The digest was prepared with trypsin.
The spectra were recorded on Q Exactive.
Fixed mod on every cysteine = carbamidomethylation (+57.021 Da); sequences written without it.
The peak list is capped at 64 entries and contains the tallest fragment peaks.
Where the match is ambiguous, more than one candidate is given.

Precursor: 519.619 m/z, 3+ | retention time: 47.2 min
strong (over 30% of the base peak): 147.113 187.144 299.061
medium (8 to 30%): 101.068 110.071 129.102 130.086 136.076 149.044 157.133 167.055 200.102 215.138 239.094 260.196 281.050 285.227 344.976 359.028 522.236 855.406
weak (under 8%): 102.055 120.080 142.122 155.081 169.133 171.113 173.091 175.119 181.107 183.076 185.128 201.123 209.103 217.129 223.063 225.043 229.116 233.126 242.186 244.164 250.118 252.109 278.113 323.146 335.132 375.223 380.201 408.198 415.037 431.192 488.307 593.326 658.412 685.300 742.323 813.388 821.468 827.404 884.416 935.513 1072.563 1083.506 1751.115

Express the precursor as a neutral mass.
With 1.00728 as the proton mass, (m/z − 1.00728) × 3 = 1555.835 Da.

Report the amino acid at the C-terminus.
K, lysine.

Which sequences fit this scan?
TLAQAHNYGIIDIK (confidence 99%)

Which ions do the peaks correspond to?
147.113	y1 +K
260.196	y2 +I
375.223	y3 +D
488.307	y4 +I
658.412	y6 +GI
821.468	y7 +Y
935.513	y8 +N
215.138	b2 +TL
129.102	y1-H2O
130.086	y1-NH3
242.186	y2-H2O
187.144	a2
323.146	internal-AHN
335.132	internal-NYG
408.198	internal-AQAH
110.071	immonium H
136.076	immonium Y